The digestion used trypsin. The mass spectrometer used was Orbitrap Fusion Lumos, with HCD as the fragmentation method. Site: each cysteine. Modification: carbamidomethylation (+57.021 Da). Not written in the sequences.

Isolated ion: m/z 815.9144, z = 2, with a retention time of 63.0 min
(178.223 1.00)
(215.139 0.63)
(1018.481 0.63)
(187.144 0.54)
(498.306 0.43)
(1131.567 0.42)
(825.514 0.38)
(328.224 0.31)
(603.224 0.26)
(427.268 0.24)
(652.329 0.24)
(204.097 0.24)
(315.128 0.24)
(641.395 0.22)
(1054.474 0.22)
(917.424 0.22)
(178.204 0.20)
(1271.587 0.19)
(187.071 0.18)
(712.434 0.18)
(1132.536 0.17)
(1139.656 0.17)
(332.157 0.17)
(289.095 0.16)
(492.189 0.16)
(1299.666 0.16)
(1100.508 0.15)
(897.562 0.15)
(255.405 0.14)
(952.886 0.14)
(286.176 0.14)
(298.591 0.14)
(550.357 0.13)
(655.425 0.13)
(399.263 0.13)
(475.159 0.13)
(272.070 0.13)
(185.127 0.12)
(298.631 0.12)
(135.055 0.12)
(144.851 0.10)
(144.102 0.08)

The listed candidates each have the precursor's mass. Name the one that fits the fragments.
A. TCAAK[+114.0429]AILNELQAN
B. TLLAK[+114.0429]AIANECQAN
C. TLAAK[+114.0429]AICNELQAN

(B)
Count of matched b and y ions: 3 for A, 11 for B and 5 for C.

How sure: high
Explained peaks: 185.127: internal-LA, 187.071: y2-NH3, 187.144: a2, 204.097: y2, 215.139: b2, 289.095: internal-CQ, 315.128: y3-NH3, 328.224: b3, 332.157: y3, 399.263: b4, 427.268: internal-LAK[+114.0429], 475.159: y4-NH3, 492.189: y4, 498.306: internal-LAK[+114.0429]A, 603.224: y5-H2O, 641.395: b5, 712.434: b6, 825.514: b7, 1139.656: b10, 1299.666: b11